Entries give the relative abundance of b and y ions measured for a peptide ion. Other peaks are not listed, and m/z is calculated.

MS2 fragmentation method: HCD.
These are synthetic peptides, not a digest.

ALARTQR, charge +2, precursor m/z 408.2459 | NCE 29
175.119 100 (y1) / 185.128 80 (b2) / 256.166 5 (b3) / 303.178 8 (y2) /
316.185 18 (y5 2+) / 372.727 15 (y6 2+) / 404.225 52 (y3) / 412.267 18 (b4) /
513.314 14 (b5) / 631.363 5 (y5) / 641.373 66 (b6)

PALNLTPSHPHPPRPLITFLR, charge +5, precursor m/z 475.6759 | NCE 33
169.097 13 (b2) / 175.119 10 (y1) / 282.181 14 (b3) / 288.203 4 (y2) /
396.224 38 (b4) / 403.920 5 (y10 3+) / 481.958 4 (y12 3+) / 509.308 23 (b5) /
527.644 9 (y13 3+) / 536.319 4 (y4) / 556.655 5 (y14 3+) / 556.851 8 (y9 2+) /
589.006 35 (y15 3+) / 605.377 51 (y10 2+) / 647.367 2 (b18 3+) / 673.906 13 (y11 2+) /
722.433 100 (y12 2+) / 790.962 6 (y13 2+) / 834.478 10 (y14 2+) / 859.540 6 (y7)

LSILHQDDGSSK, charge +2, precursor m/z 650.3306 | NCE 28
147.113 34 (y1) / 201.123 51 (b2) / 234.145 15 (y2) / 314.207 41 (b3) /
378.198 36 (y4) / 437.188 50 (y8 2+) / 493.225 22 (y5) / 493.731 55 (y9 2+) /
550.273 59 (y10 2+) / 564.350 18 (b5) / 577.278 10 (b11 2+) / 593.789 65 (y11 2+) /
608.252 18 (y6) / 736.311 52 (y7) / 807.436 14 (b7) / 873.370 100 (y8) /
922.463 33 (b8) / 986.454 40 (y9) / 1153.548 9 (b11) / 1186.570 10 (y11)

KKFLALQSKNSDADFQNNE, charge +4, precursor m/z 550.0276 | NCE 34
129.102 90 (b2 2+) / 148.060 92 (y1) / 257.197 13 (b2) / 259.178 1 (b4 2+) /
262.103 17 (y2) / 294.697 3 (b5 2+) / 351.239 13 (b6 2+) / 376.146 4 (y3) /
404.266 6 (b3) / 415.268 9 (b7 2+) / 454.258 8 (b12 3+) / 458.784 2 (b8 2+) /
477.937 4 (b13 3+) / 516.279 28 (b14 3+) / 517.350 8 (b4) / 565.302 6 (b15 3+) /
579.853 3 (b10 2+) / 607.988 1 (b16 3+) / 623.369 3 (b11 2+) / 680.883 17 (b12 2+) /
684.017 9 (b18 3+) / 701.471 10 (b6) / 716.401 15 (b13 2+) / 773.915 100 (b14 2+) /
847.449 15 (b15 2+) / 911.478 6 (b16 2+) / 916.561 1 (b8) / 968.500 10 (b17 2+)

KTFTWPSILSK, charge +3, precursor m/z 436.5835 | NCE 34
147.113 82 (y1) / 230.150 11 (b2) / 234.145 84 (y2) / 322.703 47 (y6 2+) /
347.229 70 (y3) / 377.218 9 (b3) / 478.266 34 (b4) / 547.345 61 (y5) /
644.398 100 (y6) / 664.345 13 (b5)

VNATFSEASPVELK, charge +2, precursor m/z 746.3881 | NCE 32
147.113 8 (y1) / 214.119 90 (b2) / 260.197 17 (y2) / 285.156 43 (b3) /
386.203 12 (b4) / 389.239 15 (y3) / 533.272 3 (b5) / 585.361 71 (y5) /
604.314 1 (y11 2+) / 620.304 1 (b6) / 672.393 42 (y6) / 743.430 44 (y7) /
749.346 2 (b7) / 820.384 1 (b8) / 872.472 30 (y8) / 959.504 100 (y9) /
1106.573 74 (y10) / 1207.620 45 (y11) / 1278.658 30 (y12) / 1392.701 3 (y13)

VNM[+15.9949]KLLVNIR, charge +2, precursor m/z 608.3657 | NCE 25
175.119 20 (y1) / 214.119 21 (b2) / 288.203 7 (y2) / 361.154 26 (b3) /
402.246 34 (y3) / 428.292 4 (y7 2+) / 489.249 17 (b4) / 501.314 42 (y4) /
501.810 74 (y8 2+) / 558.832 73 (y9 2+) / 602.333 36 (b5) / 614.398 96 (y5) /
715.417 20 (b6) / 727.482 100 (y6) / 814.486 9 (b7) / 855.577 45 (y7) /
928.528 4 (b8) / 1002.613 14 (y8) / 1041.613 4 (b9) / 1116.656 2 (y9)

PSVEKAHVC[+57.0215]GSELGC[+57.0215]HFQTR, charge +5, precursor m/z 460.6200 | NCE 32
175.119 11 (y1) / 185.092 19 (b2) / 250.470 1 (b7 3+) / 276.167 12 (y2) /
284.160 6 (b3) / 302.473 1 (y7 3+) / 336.836 1 (b9 3+) / 340.168 2 (y8 3+) /
344.680 60 (y5 2+) / 355.843 1 (b10 3+) / 375.201 9 (b7 2+) / 384.854 1 (b11 3+) /
404.225 30 (y3) / 413.203 8 (b4) / 424.695 18 (y6 2+) / 453.206 100 (y7 2+) /
504.750 6 (b9 2+) / 509.748 54 (y8 2+) / 533.261 12 (b10 2+) / 541.298 1 (b5) /
551.294 71 (y4) / 574.269 7 (y9 2+) / 576.777 15 (b11 2+) / 612.335 2 (b6) /
617.785 3 (y10 2+) / 641.298 13 (b12 2+) / 646.296 1 (y11 2+) / 688.353 44 (y5) /
726.311 3 (y12 2+) / 749.394 5 (b7) / 905.405 15 (y7)

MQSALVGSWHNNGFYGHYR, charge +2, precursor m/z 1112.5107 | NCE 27
260.106 14 (b2) / 418.175 16 (b4) / 531.260 19 (b5) / 532.263 16 (y4) /
695.326 13 (y5) / 797.850 31 (y13 2+) / 847.385 30 (y14 2+) / 899.416 25 (y7) /
903.927 36 (y15 2+) / 939.445 21 (y16 2+) / 982.961 66 (y17 2+) / 1013.459 18 (y8) /
1097.520 17 (b10) / 1127.502 38 (y9) / 1264.561 56 (y10) / 1450.640 20 (y11) /
1537.672 12 (y12) / 1594.693 100 (y13) / 1692.759 16 (b15) / 1693.762 27 (y14) /
1886.839 13 (b17)

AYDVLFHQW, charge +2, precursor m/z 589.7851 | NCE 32
205.097 14 (y1) / 235.108 46 (b2) / 333.156 19 (y2) / 350.135 100 (b3) /
365.687 1 (y5 2+) / 449.203 11 (b4) / 470.215 70 (y3) / 554.267 1 (y8 2+) /
562.287 3 (b5) / 617.283 37 (y4) / 709.356 1 (b6) / 730.367 40 (y5) /
829.436 25 (y6) / 846.414 1 (b7) / 944.462 53 (y7) / 974.473 2 (b8) /
1107.526 4 (y8)

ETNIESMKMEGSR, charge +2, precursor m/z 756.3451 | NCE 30
175.119 11 (y1) / 231.098 10 (b2) / 319.172 20 (y3) / 345.140 39 (b3) /
448.215 12 (y4) / 458.225 15 (b4) / 463.215 2 (y8 2+) / 527.736 11 (y9 2+) /
579.255 30 (y5) / 584.278 15 (y10 2+) / 587.267 4 (b5) / 641.300 30 (y11 2+) /
691.824 22 (y12 2+) / 707.350 31 (y6) / 838.391 19 (y7) / 925.423 62 (y8) /
1054.466 100 (y9) / 1167.550 21 (y10) / 1193.518 4 (b10) / 1281.593 9 (y11)

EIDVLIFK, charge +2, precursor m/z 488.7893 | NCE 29
147.113 21 (y1) / 243.134 6 (b2) / 294.181 79 (y2) / 310.213 1 (y5 2+) /
358.161 2 (b3) / 407.265 39 (y3) / 424.268 1 (y7 2+) / 457.229 1 (b4) /
520.349 87 (y4) / 619.418 22 (y5) / 734.445 100 (y6) / 847.529 4 (y7)

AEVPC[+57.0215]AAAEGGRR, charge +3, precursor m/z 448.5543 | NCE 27
175.119 2 (y1) / 201.087 27 (b2) / 223.135 1 (y4 2+) / 300.155 3 (b3) /
323.175 1 (y6 2+) / 358.694 1 (y7 2+) / 394.212 3 (y8 2+) / 445.263 1 (y4) /
474.227 8 (y9 2+) / 522.754 100 (y10 2+) / 572.288 23 (y11 2+) / 574.306 1 (y5) /
636.809 3 (y12 2+) / 645.343 1 (y6) / 716.380 1 (y7) / 787.417 1 (y8) /
947.448 1 (y9)

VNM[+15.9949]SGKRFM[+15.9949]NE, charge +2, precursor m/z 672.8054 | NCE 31
148.060 6 (y1) / 214.119 47 (b2) / 262.103 15 (y2) / 361.154 13 (b3) /
409.139 10 (y3) / 448.186 5 (b4) / 449.216 5 (y7 2+) / 492.732 14 (y8 2+) /
542.257 15 (b9 2+) / 556.207 5 (y4) / 566.250 53 (y9 2+) / 599.279 19 (b10 2+) /
623.271 100 (y10 2+) / 633.302 10 (b6) / 712.308 21 (y5) / 789.404 9 (b7) /
840.403 5 (y6) / 897.425 28 (y7) / 984.457 49 (y8) / 1131.492 16 (y9)